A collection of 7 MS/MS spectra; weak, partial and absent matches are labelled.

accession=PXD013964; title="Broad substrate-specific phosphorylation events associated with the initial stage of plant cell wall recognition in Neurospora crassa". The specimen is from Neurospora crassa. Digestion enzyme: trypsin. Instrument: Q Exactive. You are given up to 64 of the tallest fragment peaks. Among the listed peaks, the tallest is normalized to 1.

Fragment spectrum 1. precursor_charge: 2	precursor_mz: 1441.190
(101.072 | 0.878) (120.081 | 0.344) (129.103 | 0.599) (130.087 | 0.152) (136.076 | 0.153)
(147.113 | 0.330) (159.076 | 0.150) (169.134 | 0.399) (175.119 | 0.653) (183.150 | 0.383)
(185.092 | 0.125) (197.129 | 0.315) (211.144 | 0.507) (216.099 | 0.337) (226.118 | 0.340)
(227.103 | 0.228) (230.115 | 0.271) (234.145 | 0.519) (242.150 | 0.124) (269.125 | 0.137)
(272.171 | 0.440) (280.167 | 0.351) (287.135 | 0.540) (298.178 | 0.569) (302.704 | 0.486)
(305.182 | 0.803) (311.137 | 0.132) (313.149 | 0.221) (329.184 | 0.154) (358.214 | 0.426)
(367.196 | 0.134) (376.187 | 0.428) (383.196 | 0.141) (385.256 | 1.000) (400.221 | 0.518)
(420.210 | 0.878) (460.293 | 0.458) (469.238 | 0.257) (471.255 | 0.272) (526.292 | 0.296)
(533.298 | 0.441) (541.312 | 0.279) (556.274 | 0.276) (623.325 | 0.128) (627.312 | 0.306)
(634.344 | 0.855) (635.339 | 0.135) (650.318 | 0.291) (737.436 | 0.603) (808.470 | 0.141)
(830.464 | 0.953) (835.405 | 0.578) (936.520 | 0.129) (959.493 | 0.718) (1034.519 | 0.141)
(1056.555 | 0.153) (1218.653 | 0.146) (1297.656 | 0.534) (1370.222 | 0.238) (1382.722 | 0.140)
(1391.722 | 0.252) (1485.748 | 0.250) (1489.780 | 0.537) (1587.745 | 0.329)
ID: ASQLASSPLFYEPSSPANGAAPVSS(+79.97)PLR
Posterior probability: 75%
Could also be: ASQLASSPLFYEPSSPANGAAPVS(+79.97)SPLR - 10%
Protein's organism: Neurospora crassa
Annotated peaks (first sequence):
imm. Q: 101.072
imm. F: 120.081
imm. Y: 136.076
b2: 159.076
y1: 175.119
b3-H2O: 269.125
internal-SPL-H2O: 280.167
b3: 287.135
internal-SPL: 298.178
internal-SQL: 329.184
internal-PLF: 358.214
b4-NH3: 383.196
y3: 385.256
b4: 400.221
b5: 471.255
y5-H3PO4: 541.312
b7-H2O: 627.312
internal-PLFYE: 650.318
y7-H3PO4: 737.436
y8-H3PO4: 808.470
y7: 835.405
y10-H3PO4: 936.520
y10: 1034.519
y13-H3PO4: 1218.653
y16-H3PO4: 1489.780
y16: 1587.745

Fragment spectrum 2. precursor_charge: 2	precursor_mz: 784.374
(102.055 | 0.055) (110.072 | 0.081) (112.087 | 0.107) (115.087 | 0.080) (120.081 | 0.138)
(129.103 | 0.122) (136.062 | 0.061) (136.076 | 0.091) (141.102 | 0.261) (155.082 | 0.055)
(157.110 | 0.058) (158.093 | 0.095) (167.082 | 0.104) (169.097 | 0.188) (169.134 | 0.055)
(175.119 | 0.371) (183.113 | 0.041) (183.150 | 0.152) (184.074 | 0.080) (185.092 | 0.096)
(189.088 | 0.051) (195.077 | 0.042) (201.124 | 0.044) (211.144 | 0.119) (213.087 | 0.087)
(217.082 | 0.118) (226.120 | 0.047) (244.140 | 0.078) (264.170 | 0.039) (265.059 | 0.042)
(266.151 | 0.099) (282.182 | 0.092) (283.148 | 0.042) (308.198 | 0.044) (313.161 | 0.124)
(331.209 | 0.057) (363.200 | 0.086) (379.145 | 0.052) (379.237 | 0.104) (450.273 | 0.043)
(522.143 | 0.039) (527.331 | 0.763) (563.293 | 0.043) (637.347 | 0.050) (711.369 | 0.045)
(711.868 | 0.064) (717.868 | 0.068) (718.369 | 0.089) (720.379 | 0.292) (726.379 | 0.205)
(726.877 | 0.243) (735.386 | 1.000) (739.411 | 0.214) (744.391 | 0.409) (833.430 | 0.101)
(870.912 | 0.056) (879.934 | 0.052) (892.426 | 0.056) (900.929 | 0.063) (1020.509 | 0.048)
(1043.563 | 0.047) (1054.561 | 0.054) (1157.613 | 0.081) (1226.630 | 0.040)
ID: RSS(+79.97)GGPLPSFNVGGR
Posterior probability: 85%
Modifications: phosphorylation on S3; Formula: C63H103N22O23P; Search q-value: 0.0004; Protein's organism: Neurospora crassa
Annotated peaks:
imm. R-NH3: 112.087
imm. F: 120.081
y1-H2O: 157.110
y1-NH3: 158.093
y1: 175.119
b2: 244.140
internal-PLP: 308.198
b3-H3PO4: 313.161
b7-H3PO4: 637.347
y7-H2O: 718.369
precursor-H3PO4^2+: 735.386
y8: 833.430
y10: 1043.563
y12: 1157.613
y13-H3PO4: 1226.630

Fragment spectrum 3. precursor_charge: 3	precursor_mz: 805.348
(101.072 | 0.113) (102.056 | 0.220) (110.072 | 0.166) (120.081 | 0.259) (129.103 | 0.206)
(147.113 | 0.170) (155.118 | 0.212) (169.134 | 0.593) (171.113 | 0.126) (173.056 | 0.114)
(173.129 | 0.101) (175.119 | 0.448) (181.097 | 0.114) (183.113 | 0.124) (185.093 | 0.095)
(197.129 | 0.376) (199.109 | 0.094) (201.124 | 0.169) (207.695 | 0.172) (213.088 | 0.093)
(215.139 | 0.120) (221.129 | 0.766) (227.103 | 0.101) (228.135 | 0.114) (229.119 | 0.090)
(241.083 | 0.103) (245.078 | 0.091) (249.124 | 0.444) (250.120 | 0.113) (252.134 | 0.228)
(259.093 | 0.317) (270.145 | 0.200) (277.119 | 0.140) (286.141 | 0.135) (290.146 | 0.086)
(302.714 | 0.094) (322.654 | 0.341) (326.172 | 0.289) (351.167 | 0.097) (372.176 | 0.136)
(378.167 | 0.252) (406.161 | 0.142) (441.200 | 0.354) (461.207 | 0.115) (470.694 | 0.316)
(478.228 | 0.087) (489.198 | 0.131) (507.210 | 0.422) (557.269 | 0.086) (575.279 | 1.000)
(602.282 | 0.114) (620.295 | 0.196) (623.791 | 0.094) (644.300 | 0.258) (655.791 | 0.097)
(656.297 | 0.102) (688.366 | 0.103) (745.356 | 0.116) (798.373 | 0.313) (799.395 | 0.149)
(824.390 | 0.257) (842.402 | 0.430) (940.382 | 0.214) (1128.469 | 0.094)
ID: TFEEILGDEPVEDPTS(+79.97)PSTDR
Posterior probability: 99%
Modifications: phosphorylation on S16; Formula: C99H153N24O44P; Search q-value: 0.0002; Protein's organism: Neurospora crassa
Annotated peaks:
imm. E: 102.056
imm. F: 120.081
internal-PV-CO: 169.134
internal-LG: 171.113
internal-GD: 173.056
y1: 175.119
internal-PT-H2O: 181.097
internal-PS: 185.093
internal-PV: 197.129
internal-PT: 199.109
internal-VE-CO: 201.124
internal-DP: 213.088
a2: 221.129
internal-EP: 227.103
internal-VE: 229.119
internal-EE-H2O: 241.083
internal-DE: 245.078
b2: 249.124
internal-EE: 259.093
internal-FE: 277.119
internal-LGD: 286.141
y2: 290.146
y6-H3PO4^2+: 322.654
internal-EPV: 326.172
internal-EEI: 372.176
b3: 378.167
internal-FEE: 406.161
internal-DEPV: 441.200
y8^2+: 470.694
y4: 478.228
b4-H2O: 489.198
b4: 507.210
y5-H2O: 557.269
y5: 575.279
b5-H2O: 602.282
b5: 620.295
y6-H3PO4: 644.300
y7-H3PO4: 745.356
y8-H3PO4: 842.402
y8: 940.382

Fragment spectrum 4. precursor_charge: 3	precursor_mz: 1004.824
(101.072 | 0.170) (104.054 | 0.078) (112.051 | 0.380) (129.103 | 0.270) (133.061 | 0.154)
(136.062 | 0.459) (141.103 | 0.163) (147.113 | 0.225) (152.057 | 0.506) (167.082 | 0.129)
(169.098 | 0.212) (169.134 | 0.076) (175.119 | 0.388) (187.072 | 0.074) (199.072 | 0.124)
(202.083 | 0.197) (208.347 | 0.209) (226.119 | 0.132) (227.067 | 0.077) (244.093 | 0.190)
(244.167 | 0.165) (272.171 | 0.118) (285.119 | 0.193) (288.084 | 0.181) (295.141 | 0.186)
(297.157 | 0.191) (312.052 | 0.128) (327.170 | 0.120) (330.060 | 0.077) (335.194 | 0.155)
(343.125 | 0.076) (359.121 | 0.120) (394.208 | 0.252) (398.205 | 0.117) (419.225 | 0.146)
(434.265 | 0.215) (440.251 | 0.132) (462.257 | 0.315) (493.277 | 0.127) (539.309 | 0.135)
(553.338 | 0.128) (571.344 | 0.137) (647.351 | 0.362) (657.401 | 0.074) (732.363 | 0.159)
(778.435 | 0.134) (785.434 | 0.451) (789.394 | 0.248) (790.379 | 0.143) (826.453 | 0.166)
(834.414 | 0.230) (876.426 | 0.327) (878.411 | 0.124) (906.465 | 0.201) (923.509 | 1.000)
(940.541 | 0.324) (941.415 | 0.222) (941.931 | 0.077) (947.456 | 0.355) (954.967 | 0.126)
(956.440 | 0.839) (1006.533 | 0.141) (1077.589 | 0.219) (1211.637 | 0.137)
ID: NSTLSITSNANNQPPAQVAT(+79.97)PPAQQQVR
Posterior probability: 90%
Modifications: phosphorylation on T20; Formula: C122H203N40O47P; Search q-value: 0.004; Protein's organism: Neurospora crassa
Annotated peaks:
imm. Q: 101.072
y1: 175.119
b2: 202.083
b3-H2O: 285.119
internal-PAQ: 297.157
internal-QPPA: 394.208
b4-H2O: 398.205
y8^2+: 462.257
internal-PPAQV: 493.277
y15-H3PO4^2+: 785.434
y7: 826.453
y15^2+: 834.414
y8: 923.509
y9-H3PO4: 1006.533
y10-H3PO4: 1077.589

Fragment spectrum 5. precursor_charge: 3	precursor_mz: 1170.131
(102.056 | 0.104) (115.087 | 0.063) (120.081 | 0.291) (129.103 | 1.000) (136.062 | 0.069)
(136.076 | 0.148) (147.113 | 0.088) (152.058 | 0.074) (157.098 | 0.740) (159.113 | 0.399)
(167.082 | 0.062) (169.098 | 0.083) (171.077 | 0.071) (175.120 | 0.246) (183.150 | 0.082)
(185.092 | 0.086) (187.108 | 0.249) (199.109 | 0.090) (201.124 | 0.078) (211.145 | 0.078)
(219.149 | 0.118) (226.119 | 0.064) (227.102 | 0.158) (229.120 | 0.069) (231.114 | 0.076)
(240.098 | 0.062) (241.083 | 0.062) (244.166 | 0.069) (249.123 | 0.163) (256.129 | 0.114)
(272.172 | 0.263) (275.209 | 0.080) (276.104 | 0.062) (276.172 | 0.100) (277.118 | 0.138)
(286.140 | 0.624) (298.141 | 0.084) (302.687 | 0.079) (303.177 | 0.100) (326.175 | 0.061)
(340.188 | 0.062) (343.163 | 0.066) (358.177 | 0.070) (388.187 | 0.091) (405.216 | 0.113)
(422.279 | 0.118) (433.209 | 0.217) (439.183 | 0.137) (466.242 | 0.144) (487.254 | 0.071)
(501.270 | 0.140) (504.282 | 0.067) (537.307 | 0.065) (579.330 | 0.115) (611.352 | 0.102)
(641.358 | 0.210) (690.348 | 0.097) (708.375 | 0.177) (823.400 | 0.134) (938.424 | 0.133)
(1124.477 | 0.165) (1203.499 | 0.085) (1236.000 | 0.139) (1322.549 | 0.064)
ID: GVEFVGGGTSNGYNFKDEDDT(+79.97)DADDDELYQR
Posterior probability: 80%
Could also be: GVEFVGGGTS(+79.97)NGYNFKDEDDTDADDDELYQR - 5%
Protein's organism: Neurospora crassa
Annotated peaks (first sequence):
imm. E: 102.056
imm. F: 120.081
a2: 129.103
imm. Y: 136.076
b2: 157.098
y1: 175.120
internal-VE-CO: 201.124
internal-VE: 229.120
internal-EF-CO: 249.123
internal-FK: 276.172
internal-EF: 277.118
b3: 286.140
y2: 303.177
a4: 405.216
b4: 433.209
y3: 466.242
y4: 579.330
y5-H2O: 690.348
y5: 708.375
y6: 823.400
y7: 938.424
y9: 1124.477
y20-H3PO4^2+: 1203.499
b14-NH3: 1322.549

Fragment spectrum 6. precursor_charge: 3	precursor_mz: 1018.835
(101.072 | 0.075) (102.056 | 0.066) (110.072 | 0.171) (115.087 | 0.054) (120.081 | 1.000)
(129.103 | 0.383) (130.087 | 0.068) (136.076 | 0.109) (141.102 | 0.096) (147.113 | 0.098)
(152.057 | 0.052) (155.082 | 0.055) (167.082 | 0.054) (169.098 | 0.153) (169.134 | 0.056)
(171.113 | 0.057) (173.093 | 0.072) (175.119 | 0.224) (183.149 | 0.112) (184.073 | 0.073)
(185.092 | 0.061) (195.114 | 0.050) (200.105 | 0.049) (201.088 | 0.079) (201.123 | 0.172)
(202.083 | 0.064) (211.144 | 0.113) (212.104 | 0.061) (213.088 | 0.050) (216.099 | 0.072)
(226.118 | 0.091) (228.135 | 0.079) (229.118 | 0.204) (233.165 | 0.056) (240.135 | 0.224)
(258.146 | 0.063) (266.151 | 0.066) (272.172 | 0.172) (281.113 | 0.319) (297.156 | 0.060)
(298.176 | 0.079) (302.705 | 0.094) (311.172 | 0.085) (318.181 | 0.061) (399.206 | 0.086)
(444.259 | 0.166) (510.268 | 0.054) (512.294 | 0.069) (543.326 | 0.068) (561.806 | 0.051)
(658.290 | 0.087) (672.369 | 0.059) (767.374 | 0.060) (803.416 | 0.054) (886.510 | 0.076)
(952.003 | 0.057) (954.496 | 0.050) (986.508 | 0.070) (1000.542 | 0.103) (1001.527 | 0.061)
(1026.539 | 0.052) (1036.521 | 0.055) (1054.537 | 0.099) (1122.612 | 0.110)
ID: GNSRQDS(+79.97)LTIPLSPSVANHNTIEVPATR
Posterior probability: 50%
Could also be: GNSRQDSLT(+79.97)IPLSPSVANHNTIEVPATR - 30%; GNSRQDSLTIPLS(+79.97)PSVANHNTIEVPATR - 5%
Protein's organism: Neurospora crassa
Annotated peaks (first sequence):
imm. Q: 101.072
imm. E: 102.056
imm. H: 110.072
y1: 175.119
y4: 444.259
y5: 543.326
b6: 658.290
y6: 672.369
y15^2+: 803.416
y8: 886.510
y18^2+: 952.003
y9: 1000.542
b10-H3PO4: 1054.537

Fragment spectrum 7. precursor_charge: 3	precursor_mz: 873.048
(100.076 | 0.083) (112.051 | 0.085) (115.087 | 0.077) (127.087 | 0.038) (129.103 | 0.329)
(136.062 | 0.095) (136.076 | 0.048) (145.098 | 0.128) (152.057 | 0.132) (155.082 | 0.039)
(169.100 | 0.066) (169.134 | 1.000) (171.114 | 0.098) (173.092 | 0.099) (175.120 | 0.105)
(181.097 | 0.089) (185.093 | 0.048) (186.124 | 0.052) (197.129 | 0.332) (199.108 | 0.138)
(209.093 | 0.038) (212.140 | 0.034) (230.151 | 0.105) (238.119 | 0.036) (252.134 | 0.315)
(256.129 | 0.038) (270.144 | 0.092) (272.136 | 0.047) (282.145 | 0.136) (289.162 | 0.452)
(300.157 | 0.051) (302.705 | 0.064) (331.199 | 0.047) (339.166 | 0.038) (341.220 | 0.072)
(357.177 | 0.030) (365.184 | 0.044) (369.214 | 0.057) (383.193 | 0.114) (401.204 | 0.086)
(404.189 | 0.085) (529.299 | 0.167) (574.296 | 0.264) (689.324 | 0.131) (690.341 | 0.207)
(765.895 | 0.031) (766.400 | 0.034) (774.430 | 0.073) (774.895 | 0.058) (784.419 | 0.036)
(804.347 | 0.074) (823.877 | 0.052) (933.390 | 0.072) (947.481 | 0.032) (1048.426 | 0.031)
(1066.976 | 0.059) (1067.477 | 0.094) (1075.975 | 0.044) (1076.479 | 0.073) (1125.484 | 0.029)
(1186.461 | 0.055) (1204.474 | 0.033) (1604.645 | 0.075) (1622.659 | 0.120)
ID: ATPVPTTTKPASYS(+79.97)SDEDDGIDNR
Posterior probability: 40%
Could also be: ATPVPTTTKPASYSS(+79.97)DEDDGIDNR - 40%; ATPVPTTTKPAS(+79.97)YSSDEDDGIDNR - 15%
Protein's organism: Neurospora crassa
Annotated peaks (first sequence):
imm. Y: 136.076
a2: 145.098
b2-H2O: 155.082
b2: 173.092
y1: 175.120
internal-PAS-H2O: 238.119
b3-H2O: 252.134
internal-PAS: 256.129
b3: 270.144
y2-NH3: 272.136
internal-PTT-H2O: 282.145
y2: 289.162
internal-PTT: 300.157
internal-TTK: 331.199
a4: 341.220
b4: 369.214
internal-PTTT: 401.204
y3: 404.189
internal-PTTTK: 529.299
y5: 574.296
y6: 689.324
y7: 804.347
y8: 933.390
y9: 1048.426
y20-H3PO4^2+: 1075.975
y20-H3PO4^2+ 13C: 1076.479
y11-H3PO4: 1204.474
y15-H3PO4: 1622.659